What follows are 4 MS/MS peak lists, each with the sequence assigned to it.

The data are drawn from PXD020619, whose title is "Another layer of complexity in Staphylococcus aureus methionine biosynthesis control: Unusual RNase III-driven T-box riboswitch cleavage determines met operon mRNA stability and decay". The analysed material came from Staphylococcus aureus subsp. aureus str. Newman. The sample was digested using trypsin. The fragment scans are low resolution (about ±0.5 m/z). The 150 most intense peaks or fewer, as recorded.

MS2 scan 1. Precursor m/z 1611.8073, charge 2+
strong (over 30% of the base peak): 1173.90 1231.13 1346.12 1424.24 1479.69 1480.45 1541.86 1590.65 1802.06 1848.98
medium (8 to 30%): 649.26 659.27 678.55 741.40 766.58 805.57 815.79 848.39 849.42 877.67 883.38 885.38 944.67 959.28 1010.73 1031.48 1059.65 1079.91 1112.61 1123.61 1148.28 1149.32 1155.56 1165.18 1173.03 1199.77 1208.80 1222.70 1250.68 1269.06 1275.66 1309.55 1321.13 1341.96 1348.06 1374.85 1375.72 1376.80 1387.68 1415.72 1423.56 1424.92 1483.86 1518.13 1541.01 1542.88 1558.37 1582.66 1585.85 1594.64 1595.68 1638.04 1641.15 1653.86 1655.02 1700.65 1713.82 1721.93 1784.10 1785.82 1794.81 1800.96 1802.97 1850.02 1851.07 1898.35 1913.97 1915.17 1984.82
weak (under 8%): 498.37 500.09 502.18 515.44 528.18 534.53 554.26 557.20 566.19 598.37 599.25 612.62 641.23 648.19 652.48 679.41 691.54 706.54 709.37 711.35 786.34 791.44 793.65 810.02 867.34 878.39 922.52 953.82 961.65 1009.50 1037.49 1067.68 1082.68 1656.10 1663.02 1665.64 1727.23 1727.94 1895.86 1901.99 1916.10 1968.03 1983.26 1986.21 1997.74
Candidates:
1) TFQGVTEDSTNEIFLR[Label:13C(6)15N(4)]PETAQGIFVNYK[Label:13C(6)15N(2)]: 90%
Monoisotopic mass: 3221.6000 Da
Annotated peaks: [(678.55, "y5"), (791.44, "y6"), (848.39, "y7"), (1374.85, "y12"), (1541.01, "y13"), (1653.86, "y14"), (1800.96, "y15"), (1913.97, "y16"), (1346.12, "y23++"), (878.39, "b8"), (1309.55, "b12"), (1848.98, "b16"), (515.44, "b5-H2O"), (1665.64, "b15-NH3"), (679.41, "y5 M+1"), (1375.72, "y12 M+1"), (1655.02, "y14 M+1"), (1850.02, "b16 M+1"), (1915.17, "y16 M+1")]

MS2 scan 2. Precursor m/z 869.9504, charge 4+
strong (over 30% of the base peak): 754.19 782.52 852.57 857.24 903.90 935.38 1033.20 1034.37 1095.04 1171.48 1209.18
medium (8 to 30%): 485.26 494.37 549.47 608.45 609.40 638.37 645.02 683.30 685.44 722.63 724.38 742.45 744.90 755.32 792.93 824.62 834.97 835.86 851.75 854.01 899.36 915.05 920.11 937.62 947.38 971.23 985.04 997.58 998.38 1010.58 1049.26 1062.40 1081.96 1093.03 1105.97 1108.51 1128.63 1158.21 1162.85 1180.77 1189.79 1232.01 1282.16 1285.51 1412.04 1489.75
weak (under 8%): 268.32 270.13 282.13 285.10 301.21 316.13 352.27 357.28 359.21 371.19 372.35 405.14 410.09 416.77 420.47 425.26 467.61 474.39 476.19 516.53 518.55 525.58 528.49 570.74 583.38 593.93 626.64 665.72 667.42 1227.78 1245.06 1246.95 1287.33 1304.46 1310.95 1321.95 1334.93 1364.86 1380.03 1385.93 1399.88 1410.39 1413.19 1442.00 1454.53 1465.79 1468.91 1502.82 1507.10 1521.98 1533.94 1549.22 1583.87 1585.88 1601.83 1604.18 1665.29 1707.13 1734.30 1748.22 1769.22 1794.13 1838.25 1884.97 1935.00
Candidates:
1) ALANDPTVLLC[Carbamidomethyl]DEATSALDPQTTDEILDLLLK[Label:13C(6)15N(2)]: 90%
Monoisotopic mass: 3475.7735 Da
Annotated peaks: [(268.32, "y2"), (494.37, "y4"), (609.40, "y5"), (722.63, "y6"), (1180.77, "y10"), (754.19, "y13++"), (903.90, "y16++"), (947.38, "y17++"), (997.58, "y18++"), (1033.20, "y19++"), (485.26, "b5"), (683.30, "b7"), (782.52, "b8"), (742.45, "b14++"), (792.93, "b15++"), (1489.75, "y13-NH3"), (352.27, "b4-H2O"), (1465.79, "b14-H2O")]

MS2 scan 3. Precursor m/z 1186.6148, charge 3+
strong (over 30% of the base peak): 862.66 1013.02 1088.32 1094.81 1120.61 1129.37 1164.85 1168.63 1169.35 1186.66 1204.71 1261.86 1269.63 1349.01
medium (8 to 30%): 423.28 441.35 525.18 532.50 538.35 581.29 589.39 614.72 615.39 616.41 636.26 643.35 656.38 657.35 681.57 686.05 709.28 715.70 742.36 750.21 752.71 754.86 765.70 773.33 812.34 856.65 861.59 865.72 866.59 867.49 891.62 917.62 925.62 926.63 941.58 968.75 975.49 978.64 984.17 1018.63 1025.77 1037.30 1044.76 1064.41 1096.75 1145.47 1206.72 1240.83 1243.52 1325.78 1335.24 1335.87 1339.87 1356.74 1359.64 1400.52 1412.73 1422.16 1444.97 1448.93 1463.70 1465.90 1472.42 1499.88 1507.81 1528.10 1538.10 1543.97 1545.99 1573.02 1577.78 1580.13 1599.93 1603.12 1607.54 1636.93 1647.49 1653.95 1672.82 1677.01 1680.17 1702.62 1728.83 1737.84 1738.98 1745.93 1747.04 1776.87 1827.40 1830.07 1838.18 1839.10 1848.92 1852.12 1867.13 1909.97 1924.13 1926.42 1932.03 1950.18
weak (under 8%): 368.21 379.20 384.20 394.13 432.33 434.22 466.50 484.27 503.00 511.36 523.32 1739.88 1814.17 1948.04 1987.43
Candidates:
1) LPVVNFAAGGVATPQDAALMMELGADGVFVGSGIFK[Label:13C(6)15N(2)]: 90%
Monoisotopic mass: 3556.8189 Da
Annotated peaks: [(616.41, "y6"), (715.70, "y7"), (862.66, "y8"), (1018.63, "y10"), (1204.71, "y12"), (1261.86, "y13"), (752.71, "y15++"), (1950.18, "y19"), (1444.97, "y30++"), (523.32, "b5"), (1025.77, "b11"), (1096.75, "b12"), (1538.10, "b16"), (1924.13, "b20"), (1349.01, "b28++"), (1543.97, "b32++"), (1702.62, "b35++"), (1168.63, "b24-H2O++")]

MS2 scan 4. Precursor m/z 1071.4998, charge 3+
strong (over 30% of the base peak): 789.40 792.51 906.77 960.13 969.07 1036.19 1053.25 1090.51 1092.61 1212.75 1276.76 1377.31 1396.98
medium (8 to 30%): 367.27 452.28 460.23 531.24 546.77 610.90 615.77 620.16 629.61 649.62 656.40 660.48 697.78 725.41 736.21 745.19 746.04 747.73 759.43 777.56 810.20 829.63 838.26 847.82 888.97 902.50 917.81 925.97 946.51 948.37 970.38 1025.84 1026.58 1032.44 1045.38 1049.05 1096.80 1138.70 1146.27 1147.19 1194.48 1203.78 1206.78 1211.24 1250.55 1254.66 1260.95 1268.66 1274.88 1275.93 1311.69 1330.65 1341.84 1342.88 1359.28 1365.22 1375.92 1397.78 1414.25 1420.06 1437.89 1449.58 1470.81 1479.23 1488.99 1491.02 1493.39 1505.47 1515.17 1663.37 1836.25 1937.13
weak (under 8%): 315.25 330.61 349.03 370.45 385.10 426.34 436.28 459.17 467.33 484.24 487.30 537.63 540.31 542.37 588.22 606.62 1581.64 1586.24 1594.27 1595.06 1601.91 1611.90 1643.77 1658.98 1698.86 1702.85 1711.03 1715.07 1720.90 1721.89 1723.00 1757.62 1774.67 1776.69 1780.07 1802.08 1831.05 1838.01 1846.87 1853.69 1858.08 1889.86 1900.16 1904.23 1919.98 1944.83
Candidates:
1) NLGIHVASPVFDGANDDDVWSTIEEAGM[Oxidation]AR[Label:13C(6)15N(4)]: 99%
Monoisotopic mass: 3211.4756 Da
Annotated peaks: [(460.23, "y4"), (531.24, "y5"), (660.48, "y6"), (789.40, "y7"), (902.50, "y8"), (1090.51, "y10"), (1276.76, "y11"), (1720.90, "y15"), (917.81, "y16++"), (1211.24, "y22++"), (1254.66, "y23++"), (1493.39, "y28++"), (792.51, "b8"), (1838.01, "b18"), (969.07, "b19++"), (1212.75, "b23++"), (1341.84, "b25++"), (1377.31, "b26++"), (1479.23, "b28++"), (1702.85, "y15-H2O"), (1919.98, "b19-NH3"), (960.13, "b19-H2O++"), (1053.25, "b20-H2O++"), (1096.80, "b21-H2O++"), (1147.19, "b22-H2O++"), (1203.78, "b23-H2O++"), (1396.98, "b27-H2O++"), (1721.89, "y15 M+1")]